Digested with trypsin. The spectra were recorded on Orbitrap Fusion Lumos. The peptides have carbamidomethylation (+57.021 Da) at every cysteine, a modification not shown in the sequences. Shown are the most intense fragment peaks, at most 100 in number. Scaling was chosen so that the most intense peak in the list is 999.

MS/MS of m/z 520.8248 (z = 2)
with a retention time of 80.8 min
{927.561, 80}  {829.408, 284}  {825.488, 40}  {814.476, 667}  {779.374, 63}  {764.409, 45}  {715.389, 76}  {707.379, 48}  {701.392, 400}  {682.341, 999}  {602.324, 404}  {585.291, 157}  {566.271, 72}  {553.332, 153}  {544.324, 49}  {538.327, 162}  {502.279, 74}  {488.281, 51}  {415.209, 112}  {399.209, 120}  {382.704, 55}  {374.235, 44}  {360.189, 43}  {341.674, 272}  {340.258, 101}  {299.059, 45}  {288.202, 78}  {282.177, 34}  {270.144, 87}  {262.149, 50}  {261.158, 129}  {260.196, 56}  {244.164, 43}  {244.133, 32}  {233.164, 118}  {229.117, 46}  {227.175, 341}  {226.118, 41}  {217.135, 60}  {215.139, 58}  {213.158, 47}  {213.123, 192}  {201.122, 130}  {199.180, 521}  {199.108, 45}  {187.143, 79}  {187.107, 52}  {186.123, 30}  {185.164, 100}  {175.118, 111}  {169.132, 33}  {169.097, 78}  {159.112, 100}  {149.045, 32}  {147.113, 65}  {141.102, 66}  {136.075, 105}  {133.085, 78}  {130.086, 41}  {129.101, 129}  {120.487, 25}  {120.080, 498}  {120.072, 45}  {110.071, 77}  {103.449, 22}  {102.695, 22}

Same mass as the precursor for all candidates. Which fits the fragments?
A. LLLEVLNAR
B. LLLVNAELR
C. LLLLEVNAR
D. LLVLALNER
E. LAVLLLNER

Option B.

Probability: 0.99
Peaks accounted for: 814.476 -> y7+; 199.180 -> a2+; 602.324 -> y5+; 701.392 -> y6+; 227.175 -> b2+; 175.118 -> y1+; 340.258 -> b3+; 927.561 -> y8+; 288.202 -> y2+; 488.281 -> y4+